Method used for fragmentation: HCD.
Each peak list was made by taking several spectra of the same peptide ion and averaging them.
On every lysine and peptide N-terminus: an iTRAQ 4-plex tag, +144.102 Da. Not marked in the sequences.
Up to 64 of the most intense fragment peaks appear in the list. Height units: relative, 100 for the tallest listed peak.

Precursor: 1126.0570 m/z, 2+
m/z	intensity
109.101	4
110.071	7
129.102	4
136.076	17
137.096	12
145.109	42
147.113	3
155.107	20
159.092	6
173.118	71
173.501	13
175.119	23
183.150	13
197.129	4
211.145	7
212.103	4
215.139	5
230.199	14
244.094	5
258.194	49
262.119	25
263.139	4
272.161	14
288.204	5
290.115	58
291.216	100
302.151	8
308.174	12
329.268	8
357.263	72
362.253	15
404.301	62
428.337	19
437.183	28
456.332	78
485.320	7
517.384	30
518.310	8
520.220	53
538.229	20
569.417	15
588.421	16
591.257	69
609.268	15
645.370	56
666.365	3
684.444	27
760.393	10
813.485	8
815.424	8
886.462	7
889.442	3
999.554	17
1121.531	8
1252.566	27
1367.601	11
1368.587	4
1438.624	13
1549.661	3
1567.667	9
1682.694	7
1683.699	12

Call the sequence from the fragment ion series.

The precursor sits at m/z 1126.0570 with charge 2+, so the neutral mass is 2250.099 Da.

Starting from water plus a proton (19.018), the y series reads from the C-terminus:
y1 175.119: +156.101 = R
y2 288.204: +113.085 = L/I
y ion 645.370: +357.166 = a gap that this step does not resolve
y ion 760.393: +115.023 = D
y ion 889.442: +129.049 = E
y ion 1121.531: +232.089 = a gap that could be M + T
y ion 1252.566: +131.035 = M
y ion 1367.601: +115.035 = D
y ion 1438.624: +71.023 = A
y ion 1567.667: +129.043 = E
y ion 1682.694: +115.027 = D
Taking the last y ion from MH+ leaves 568.41 = a gap that this step does not resolve

b series, read from the N-terminus, beginning at a proton (1.007):
b1 258.194: +257.187 = L/I with the terminal +144.10
b2 357.263: +99.069 = V
b3 456.332: +99.069 = V
b4 569.417: +113.085 = L/I
b5 684.444: +115.027 = D
b6 813.485: +129.041 = E
b ion 999.554: +186.069 = a gap that could be W, or A + D, or E + G

Sequence with mass gaps: LVVLDEADM(232.089 Da)ED(357.166 Da)LR. Mass does not tell L from I, so L stands for either.

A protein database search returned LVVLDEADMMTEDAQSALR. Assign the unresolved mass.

232.089: MT, 232.088 by calculation
357.166: AQSA, 357.165 by calculation
Whole peptide: calculated 2250.099 Da, measured 2250.099.

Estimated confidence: confident, 99%
Marked peaks:
145.11,tag ion
175.12,y1
230.20,a1
258.19,b1
272.16,int(SAL)
288.20,y2
329.27,a2
357.26,b2
428.34,a3
456.33,b3
569.42,b4
645.37,y6
684.44,b5
760.39,y7
813.49,b6
889.44,y8
999.55,b8
1121.53,y10
1252.57,y11
1367.60,y12
1368.59,y12 13C
1438.62,y13
1549.66,y14-H2O
1567.67,y14
1682.69,y15
1683.70,y15 13C